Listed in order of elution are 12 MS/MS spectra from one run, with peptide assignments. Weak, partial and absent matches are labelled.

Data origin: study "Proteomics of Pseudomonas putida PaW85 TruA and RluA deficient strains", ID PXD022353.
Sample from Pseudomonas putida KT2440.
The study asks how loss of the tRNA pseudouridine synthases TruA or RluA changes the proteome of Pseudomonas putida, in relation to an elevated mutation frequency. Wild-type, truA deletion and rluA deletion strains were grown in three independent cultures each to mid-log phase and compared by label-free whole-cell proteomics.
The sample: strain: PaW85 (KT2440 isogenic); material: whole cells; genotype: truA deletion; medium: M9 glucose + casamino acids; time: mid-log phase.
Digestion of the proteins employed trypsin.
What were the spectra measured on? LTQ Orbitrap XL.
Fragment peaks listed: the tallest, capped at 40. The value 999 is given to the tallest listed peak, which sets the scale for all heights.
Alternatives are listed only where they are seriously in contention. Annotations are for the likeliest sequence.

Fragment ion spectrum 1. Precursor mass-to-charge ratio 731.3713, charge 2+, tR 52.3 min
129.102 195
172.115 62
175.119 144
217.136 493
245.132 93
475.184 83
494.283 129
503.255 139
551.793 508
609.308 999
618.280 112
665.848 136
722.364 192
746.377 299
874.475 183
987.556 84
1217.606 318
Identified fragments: 175.119: y1; 503.255: y4; 618.280: y5; 746.377: y6; 874.475: y7; 987.556: y8; 494.283: y8++; 551.793: y9++; 1217.606: y10; 609.308: y10++; 665.848: y11++; 245.132: b2; 475.184: b4; 217.136: a2; 722.364: parent-H2O++
Proposed peptide: MIN[Deamidated]DIKKDAQER
Confidence in the match: 99%
Modifications: deamidation on N3 | Calculated mass: 1460.7293 Da | Mass error: -0.9 ppm | Matched intensity: 94%

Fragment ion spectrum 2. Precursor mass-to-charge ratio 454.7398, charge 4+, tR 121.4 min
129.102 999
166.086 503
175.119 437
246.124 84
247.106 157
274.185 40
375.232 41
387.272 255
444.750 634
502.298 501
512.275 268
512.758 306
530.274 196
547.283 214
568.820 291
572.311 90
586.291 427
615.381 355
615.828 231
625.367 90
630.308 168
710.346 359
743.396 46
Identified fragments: 175.119: y1; 274.185: y2; 375.232: y3; 547.283: y5; 710.346: y6; 512.758: y9++; 586.291: y10++; 530.274: b6
Proposed peptide: AKGAMALFGEKYGDTVR at M+2
Confidence in the match: 99%
Modifications: none | Calculated mass: 1812.9193 Da | Matched intensity: 30%

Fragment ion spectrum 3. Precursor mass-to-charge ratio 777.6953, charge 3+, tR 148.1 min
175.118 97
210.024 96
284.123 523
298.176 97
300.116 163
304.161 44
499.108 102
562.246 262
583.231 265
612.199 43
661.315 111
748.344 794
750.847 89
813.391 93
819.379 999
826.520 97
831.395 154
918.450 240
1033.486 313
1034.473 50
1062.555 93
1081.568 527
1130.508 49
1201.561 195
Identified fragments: 175.118: y1; 304.161: y2; 562.246: y4; 661.315: y5; 748.344: y6; 819.379: y7; 918.450: y8; 1033.486: y9; 1201.561: y11; 750.847: y14++; 831.395: b8; 1130.508: b11; 813.391: b8-H2O; 284.123: internal DPA; 300.116: internal PSD; 583.231: internal PSDPAD
Proposed peptide: ATIESLDTPSDPADVASVEEER
Confidence in the match: 55%
Other contenders: TTIEGLDTPSDPADVASVEEER, probability 35%

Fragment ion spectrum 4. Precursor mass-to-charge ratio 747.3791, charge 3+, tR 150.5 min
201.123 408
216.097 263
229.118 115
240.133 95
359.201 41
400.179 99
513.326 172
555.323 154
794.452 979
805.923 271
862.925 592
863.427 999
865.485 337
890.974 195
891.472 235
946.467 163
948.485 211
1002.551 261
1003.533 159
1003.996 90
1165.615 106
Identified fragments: 359.201: y3; 555.323: y5; 794.452: y8; 865.485: y9; 1002.551: y10; 1165.615: y11; 805.923: y15++; 890.974: y17++; 948.485: y18++; 216.097: b2; 1003.996: y19-NH3++; 240.133: internal APA; 400.179: internal DGIN; 891.472: y17++ iso1
Proposed peptide: TNQDGINFALYHAPAAPVPSR at M+1
Confidence in the match: 98%
Modifications: none | Calculated mass: 2238.1182 Da | Matched intensity: 56%

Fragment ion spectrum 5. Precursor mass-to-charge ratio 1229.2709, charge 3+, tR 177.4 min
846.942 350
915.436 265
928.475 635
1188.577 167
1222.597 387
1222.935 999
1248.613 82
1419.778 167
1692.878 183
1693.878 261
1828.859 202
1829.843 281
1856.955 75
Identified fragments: 1692.878: y14; 846.942: y14++; 928.475: y15++; 1248.613: y21++; 1828.859: b16; 1222.597: parent-H2O+++; 1222.935: parent-NH3+++; 1693.878: y14 iso1
Proposed peptide: QTQYVAREPDAHGFIDYPQQEHAVWNTLITR at M+2
Confidence in the match: 50%
Other contenders: Q[Deamidated]TQYVAREPDAHGFIDYPQQEHAVWNTLITR at M+1, probability 5%

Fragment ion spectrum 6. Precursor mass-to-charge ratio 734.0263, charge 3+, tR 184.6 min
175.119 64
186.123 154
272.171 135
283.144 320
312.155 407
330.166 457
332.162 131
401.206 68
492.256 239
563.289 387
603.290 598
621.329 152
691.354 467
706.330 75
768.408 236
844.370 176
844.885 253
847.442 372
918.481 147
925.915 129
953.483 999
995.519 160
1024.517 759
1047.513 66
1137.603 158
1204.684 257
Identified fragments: 175.119: y1; 272.171: y2; 492.256: y4; 563.289: y5; 691.354: y6; 847.442: y8; 918.481: y9; 1047.513: y10
Proposed peptide: AGN[Deamidated]NPLFHAMVEAGVQAGYPR
Confidence in the match: 40%
Other contenders: AGNN[Deamidated]PLFHAMVEAGVQAGYPR, probability 35%; AGNNPLFHAMVEAGVQAGYPR at M+1, probability 10%

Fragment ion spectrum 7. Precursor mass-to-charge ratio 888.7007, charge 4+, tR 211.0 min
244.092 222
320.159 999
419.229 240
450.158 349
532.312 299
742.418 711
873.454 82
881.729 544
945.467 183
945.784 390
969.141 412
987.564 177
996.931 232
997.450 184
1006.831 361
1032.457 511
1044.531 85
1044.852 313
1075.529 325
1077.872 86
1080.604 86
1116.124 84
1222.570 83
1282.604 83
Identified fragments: 742.418: y6; 873.454: y7; 1075.529: y9; 945.467: y26+++; 969.141: y27+++; 1006.831: y28+++; 1044.531: y29+++; 320.159: b3; 419.229: b4; 532.312: b5
Proposed peptide: GYVVLIADLYGQSVRPSNADEAGVAMMPLKNDR at M+2
Confidence in the match: 65%
Other contenders: GYVVLIADLYGQSVRPSN[Deamidated]ADEAGVAMMPLKNDR at M+1, probability 10%; GYVVLIADLYGRSVRPSNADEAGAAMMPLKNDR at M+2, probability 10%

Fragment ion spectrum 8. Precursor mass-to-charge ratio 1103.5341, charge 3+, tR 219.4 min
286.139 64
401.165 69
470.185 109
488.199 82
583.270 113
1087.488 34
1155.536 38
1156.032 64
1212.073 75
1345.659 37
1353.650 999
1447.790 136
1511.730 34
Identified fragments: 1155.536: y21++; 1212.073: y22++; 1353.650: y25++; 286.139: b3; 401.165: b4; 488.199: b5; 470.185: b5-H2O; 583.270: b6-H2O; 1156.032: y21++ iso1
Proposed peptide: DGLDSIPSVIMEGTDSDRAQEALAGEQQVFK at M+2
Confidence in the match: 60%

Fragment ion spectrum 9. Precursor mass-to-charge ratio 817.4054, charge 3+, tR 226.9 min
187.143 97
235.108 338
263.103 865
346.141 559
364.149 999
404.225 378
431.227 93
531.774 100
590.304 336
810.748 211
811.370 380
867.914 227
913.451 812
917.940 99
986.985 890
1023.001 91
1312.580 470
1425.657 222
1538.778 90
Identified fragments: 1312.580: y11; 1425.657: y12; 913.451: y16++; 986.985: y17++; 263.103: b2; 364.149: b3; 346.141: b3-H2O; 235.108: a2
Proposed peptide: FDTLFSTVLINNMGKESEEFK at M+1
Confidence in the match: 90%
Modifications: none | Calculated mass: 2448.1883 Da | Matched intensity: 71%

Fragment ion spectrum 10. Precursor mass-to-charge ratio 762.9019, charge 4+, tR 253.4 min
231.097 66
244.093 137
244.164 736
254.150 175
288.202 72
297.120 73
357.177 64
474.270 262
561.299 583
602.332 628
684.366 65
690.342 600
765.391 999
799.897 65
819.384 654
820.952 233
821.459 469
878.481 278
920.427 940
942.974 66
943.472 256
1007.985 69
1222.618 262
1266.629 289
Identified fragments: 244.164: y2; 602.332: y6; 765.391: y7; 878.481: y8; 1222.618: y12; 684.366: b7; 297.120: b3-NH3; 244.093: internal ADG; 357.177: internal EQV
Proposed peptide: QGQVLTGLTTEQVNELIADGTIYGGMLPK at M+2
Confidence in the match: 60%

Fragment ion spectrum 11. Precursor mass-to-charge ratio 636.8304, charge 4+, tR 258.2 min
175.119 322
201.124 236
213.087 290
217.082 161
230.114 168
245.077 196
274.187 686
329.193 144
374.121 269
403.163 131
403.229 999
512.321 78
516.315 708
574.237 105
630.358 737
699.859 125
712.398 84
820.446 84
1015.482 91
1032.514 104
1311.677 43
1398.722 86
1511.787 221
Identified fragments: none made
Proposed peptide: no confident match

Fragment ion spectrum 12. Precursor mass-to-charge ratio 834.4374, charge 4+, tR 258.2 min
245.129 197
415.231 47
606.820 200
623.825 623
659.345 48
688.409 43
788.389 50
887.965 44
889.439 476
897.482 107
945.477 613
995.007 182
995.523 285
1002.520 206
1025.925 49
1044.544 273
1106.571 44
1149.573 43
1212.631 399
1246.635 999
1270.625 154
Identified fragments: 659.345: y6; 788.389: y7; 889.439: y8; 1002.520: y9; 1246.635: y11; 623.825: y11++; 887.965: b16++; 945.477: b17++; 995.007: b18++; 1044.544: b19++; 1106.571: y20-NH3++; 415.231: b8-H2O++; 245.129: internal PF
Proposed peptide: KVTGFSNIEEKLAELDDVVPFLTENELGAR at M+1
Confidence in the match: 90%
Modifications: none | Calculated mass: 3332.7140 Da | Matched intensity: 75%